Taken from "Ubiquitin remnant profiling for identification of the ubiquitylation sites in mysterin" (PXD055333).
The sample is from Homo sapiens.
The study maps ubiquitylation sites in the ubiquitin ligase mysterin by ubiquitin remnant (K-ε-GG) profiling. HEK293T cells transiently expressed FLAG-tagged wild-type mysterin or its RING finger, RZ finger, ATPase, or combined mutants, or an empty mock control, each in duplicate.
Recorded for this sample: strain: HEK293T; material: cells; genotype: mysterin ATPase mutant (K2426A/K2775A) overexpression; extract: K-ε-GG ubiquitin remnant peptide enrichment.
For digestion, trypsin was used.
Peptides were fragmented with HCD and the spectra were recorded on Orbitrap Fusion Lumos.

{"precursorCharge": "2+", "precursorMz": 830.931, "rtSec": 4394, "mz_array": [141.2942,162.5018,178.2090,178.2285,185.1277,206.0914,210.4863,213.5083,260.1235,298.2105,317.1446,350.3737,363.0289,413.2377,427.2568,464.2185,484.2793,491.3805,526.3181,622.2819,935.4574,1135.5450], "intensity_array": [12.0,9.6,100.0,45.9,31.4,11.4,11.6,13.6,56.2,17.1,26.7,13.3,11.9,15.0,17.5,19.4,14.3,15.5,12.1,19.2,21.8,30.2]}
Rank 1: LALEVAEK[GG]AGTFGPGS
Confidence in the match: 99%
Modified residues: a diglycine remnant of ubiquitin on K8 | Molecular formula: C73H117N19O25 | Share of listed intensity explained: 51% | Protein match: Trafficking protein particle complex subunit 4 (TRAPPC4, Q9Y296) | Measured neutral mass: 1659.847 Da | Stretches of unproven order: L1-A2, A6-E7, K8-A9, G10-T11, P14-S16
Fragment assignments:
ion	m/z
y(3)	260.1235
y(4)	317.1446
y(5)	464.2185
y(7)	622.2819
y(9)	935.4574
y(11)	1135.5450
b(2)	185.1277
b(3)	298.2105
b(4)	427.2568
b(5)	526.3181
internal ALEV	413.2377